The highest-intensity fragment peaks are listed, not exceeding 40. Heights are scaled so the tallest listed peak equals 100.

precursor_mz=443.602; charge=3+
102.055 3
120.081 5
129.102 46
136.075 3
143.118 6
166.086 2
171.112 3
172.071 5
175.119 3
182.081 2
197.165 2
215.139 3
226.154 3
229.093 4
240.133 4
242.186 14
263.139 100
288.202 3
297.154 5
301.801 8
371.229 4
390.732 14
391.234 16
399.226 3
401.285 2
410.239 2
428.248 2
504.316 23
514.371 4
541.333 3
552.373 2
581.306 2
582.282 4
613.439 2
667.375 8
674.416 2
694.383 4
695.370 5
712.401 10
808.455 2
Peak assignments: 166.086: y1; 263.139: y2; 391.234: y3; 504.316: y4; 674.416: y6; 242.186: b2; 371.229: b3; 541.333: b5; 712.401: b7; 694.383: b7-H2O; 695.370: b7-NH3; 808.455: b8-NH3; 143.118: int LG-CO; 171.112: int LG; 172.071: int GN; 226.154: int KP; 229.093: int GNG; 428.248: int KELG; 102.055: imm. E; 120.081: imm. F
Ranking: {"LKELGNGLLKPF": "firm"}
Share of listed intensity explained: 64%
Cleavages seen: 9 of 11
Protein: Tetratricopeptide repeat protein 1 (SMACR_03750, A0A8S8ZH66)
Position in protein: 241-252
Species: Sordaria macrospora
Measured neutral mass: 1327.784 Da
Order not shown by the fragments: L1-K2, L4-G5

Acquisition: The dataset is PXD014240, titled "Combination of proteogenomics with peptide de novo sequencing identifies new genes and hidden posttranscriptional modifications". The sample originates from Sordaria macrospora. Digestion protease: trypsin.